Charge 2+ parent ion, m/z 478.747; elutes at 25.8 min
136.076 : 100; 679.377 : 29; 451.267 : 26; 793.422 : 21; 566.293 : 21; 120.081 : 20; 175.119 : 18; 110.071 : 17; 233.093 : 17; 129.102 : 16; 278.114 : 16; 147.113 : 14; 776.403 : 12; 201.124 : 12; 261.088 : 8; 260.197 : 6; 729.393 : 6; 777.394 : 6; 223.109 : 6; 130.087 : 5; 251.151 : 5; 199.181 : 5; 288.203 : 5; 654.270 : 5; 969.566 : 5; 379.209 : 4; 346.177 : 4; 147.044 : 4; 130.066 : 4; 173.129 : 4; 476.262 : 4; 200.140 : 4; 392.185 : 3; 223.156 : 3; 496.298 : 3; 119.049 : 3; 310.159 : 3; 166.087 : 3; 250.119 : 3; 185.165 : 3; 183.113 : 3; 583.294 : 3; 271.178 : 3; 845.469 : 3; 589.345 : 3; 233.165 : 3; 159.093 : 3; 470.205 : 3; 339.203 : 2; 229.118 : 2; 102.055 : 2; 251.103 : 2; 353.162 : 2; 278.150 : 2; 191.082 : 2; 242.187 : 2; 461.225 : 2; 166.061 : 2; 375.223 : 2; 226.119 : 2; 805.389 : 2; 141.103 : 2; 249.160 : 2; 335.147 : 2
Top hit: YNLDYIR, probability 99%
Mods: none
Formula: C44H65N11O13
Monoisotopic mass: 955.4763 Da
Residues the ladder does not order: none
Annotated peaks: 136.076 = immonium Y, 679.377 = y5, 451.267 = y3, 793.422 = y6, 566.293 = y4, 175.119 = y1, 278.114 = b2, 776.403 = y6-NH3, 201.124 = int LD-CO, 261.088 = b2-NH3, 288.203 = y2, 392.185 = int LDY, 250.119 = a2, 271.178 = y2-NH3, 229.118 = int LD

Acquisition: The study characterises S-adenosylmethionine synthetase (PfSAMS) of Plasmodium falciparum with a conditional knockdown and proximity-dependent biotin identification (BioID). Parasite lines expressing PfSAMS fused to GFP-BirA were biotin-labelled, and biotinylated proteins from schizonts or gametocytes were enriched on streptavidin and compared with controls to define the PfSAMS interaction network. Conditions of this sample: organism: Plasmodium falciparum; strain: NF54; extract: streptavidin pull-down of biotinylated proteins; method: nanoLC-MS/MS Orbitrap Exploris 480 DDA positive mode. The protease here was trypsin. Fragmented using HCD.